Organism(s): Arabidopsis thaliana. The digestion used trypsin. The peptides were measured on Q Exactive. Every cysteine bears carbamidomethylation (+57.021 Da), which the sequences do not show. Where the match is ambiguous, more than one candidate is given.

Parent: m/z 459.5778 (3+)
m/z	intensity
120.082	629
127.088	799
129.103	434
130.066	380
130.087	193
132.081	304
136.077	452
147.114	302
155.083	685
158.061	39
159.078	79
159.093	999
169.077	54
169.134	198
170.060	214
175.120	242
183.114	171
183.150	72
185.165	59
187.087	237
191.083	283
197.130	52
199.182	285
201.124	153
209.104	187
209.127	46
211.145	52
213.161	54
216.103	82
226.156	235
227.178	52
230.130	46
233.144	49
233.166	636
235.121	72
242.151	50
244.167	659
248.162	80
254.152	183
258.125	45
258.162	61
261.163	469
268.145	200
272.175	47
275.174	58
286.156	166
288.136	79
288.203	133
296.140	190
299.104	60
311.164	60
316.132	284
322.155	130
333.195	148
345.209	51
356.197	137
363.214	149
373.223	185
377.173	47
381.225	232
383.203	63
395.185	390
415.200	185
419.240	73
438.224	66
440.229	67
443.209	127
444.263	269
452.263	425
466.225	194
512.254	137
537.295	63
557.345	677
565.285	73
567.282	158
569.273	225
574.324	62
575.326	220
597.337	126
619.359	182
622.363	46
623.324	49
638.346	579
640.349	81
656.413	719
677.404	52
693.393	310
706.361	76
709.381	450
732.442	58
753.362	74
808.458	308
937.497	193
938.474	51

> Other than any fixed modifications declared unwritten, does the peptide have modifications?
No, there is none to report.

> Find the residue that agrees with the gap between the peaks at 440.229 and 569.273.
It works out to 129.044, which fits glutamate (E) (residue mass 129.043).

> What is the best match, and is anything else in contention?
1. GPVWEVAWAHPK (99%)

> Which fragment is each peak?
a2 = 127.088; y1-H2O = 129.103; y1-NH3 = 130.087; y1 = 147.114; b2 = 155.083; immonium W = 159.093; a3 = 226.156; y2 = 244.167; b3 = 254.152; y5-NH3(2+) = 311.164; y3-H2O = 363.214; y3 = 381.225; int(WAH) = 395.185; int(VWE) = 415.200; b4 = 440.229; y4 = 452.263; int(AWAH) = 466.225; int(PVWE) = 512.254; b10(2+) = 567.282; b5 = 569.273; y5 = 638.346; y6 = 709.381; y7 = 808.458; y8 = 937.497

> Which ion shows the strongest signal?
The ion at m/z 159.093 is immonium W, corresponding to the immonium ion of tryptophan.

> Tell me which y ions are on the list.
y1, y2, y3, y4, y5, y6, y7 and y8.